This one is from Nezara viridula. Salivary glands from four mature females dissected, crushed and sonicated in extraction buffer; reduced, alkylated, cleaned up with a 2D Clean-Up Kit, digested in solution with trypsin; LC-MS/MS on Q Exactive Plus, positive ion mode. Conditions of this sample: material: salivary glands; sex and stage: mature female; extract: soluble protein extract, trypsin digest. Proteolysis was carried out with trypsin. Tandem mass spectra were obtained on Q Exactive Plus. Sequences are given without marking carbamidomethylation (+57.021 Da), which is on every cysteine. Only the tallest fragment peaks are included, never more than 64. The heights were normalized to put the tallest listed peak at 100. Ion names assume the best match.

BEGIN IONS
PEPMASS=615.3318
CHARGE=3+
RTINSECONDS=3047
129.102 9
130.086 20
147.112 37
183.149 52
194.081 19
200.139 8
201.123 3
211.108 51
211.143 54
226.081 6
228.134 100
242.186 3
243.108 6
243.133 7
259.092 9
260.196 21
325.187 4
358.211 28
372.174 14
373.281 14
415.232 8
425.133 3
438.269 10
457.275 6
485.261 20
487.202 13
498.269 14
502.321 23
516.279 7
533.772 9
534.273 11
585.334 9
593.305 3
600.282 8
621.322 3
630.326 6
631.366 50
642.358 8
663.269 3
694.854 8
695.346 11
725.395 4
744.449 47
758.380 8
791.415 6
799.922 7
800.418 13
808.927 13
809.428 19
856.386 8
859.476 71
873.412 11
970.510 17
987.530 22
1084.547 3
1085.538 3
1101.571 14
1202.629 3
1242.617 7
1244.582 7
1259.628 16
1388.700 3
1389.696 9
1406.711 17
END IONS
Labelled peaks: y1-H2O at 129.102, y1-NH3 at 130.086, y1 at 147.112, internal PL-CO at 183.149, a2 at 200.139, b2-NH3 at 211.108, internal PL at 211.143, b2 at 228.134, y2-H2O at 242.186, internal NQ at 243.108, internal LE at 243.133, internal EE at 259.092, y2 at 260.196, b3 at 325.187, internal PLF at 358.211, internal LEE at 372.174, y3 at 373.281, internal PLFG at 415.232, b4 at 438.269, y8-H2O 2+ at 485.261, internal DLEE at 487.202, y4 at 502.321, internal PLFGT at 516.279, b5 at 585.334, y10-NH3 2+ at 593.305, y11-H2O 2+ at 621.322, y11 2+ at 630.326, y5 at 631.366, b6 at 642.358, y12-H2O 2+ at 694.854, y12-NH3 2+ at 695.346, b7-H2O at 725.395, y6 at 744.449, y14-H2O 2+ at 799.922, y14-NH3 2+ at 800.418, y14 2+ at 808.927, y14 2+ isotope at 809.428, y7 at 859.476, y8-NH3 at 970.510, y8 at 987.530, y9-NH3 at 1084.547, y9 at 1101.571, y10 at 1202.629, y11-NH3 at 1242.617, y11 at 1259.628, y12-H2O at 1388.700, y12-NH3 at 1389.696, y12 at 1406.711
Proposed sequence: VQPLFGTNQDLEELIK - confident, 99%
Calculated monoisotopic mass: 1842.9727 Da; Backbone bonds with an ion: 14 of 15; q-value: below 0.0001; Protein: alpha-glucosidase (NEZAVI_LOCUS11507, A0A9P0MRX4); Species: Nezara viridula; Residues whose order the peaks leave open: V1-Q2